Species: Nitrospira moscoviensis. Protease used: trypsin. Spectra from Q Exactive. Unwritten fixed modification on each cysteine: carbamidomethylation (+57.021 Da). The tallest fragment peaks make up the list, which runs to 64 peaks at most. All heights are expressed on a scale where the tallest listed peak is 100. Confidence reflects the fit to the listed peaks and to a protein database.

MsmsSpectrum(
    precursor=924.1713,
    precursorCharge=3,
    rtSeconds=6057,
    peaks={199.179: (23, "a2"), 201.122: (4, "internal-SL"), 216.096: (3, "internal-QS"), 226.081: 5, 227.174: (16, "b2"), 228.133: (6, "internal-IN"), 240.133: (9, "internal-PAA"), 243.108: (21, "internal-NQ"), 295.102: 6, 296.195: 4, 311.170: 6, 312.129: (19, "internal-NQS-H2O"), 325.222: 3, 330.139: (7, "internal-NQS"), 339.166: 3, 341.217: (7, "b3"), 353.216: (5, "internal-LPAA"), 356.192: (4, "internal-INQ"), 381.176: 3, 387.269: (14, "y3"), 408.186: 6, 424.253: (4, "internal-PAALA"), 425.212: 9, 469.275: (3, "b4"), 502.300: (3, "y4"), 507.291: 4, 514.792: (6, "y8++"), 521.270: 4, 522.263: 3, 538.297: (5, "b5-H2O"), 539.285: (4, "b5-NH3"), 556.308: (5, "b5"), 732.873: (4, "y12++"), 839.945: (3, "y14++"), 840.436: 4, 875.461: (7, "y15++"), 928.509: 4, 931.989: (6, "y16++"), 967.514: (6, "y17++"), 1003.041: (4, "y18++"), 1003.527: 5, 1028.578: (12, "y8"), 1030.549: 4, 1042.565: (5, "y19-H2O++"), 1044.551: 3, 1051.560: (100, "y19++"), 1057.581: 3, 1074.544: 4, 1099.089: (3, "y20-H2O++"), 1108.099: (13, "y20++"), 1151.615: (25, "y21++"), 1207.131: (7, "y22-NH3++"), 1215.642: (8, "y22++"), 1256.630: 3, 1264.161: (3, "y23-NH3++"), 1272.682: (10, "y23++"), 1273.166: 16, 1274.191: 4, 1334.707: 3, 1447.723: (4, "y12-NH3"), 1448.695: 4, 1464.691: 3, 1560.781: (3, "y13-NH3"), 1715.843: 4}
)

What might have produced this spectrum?
IINQSLPAALATLGYTDEQIRDIVR
ID confidence: near certain

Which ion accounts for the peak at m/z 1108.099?
Identity of m/z 1108.099: y20++ - the last 20 residues (LPAALATLGYTDEQIRDIVR), charge 2+.

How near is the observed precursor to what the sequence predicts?
m/z calculated: 924.1748. Resulting error: -3.8 ppm.

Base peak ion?
m/z 1051.560 is y19++: the last 19 residues (PAALATLGYTDEQIRDIVR), charge 2+.

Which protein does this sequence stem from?
Vitamin B12-dependent ribonucleotide reductase (nrdJ, A0A0K2GCN6), residues 695 to 719.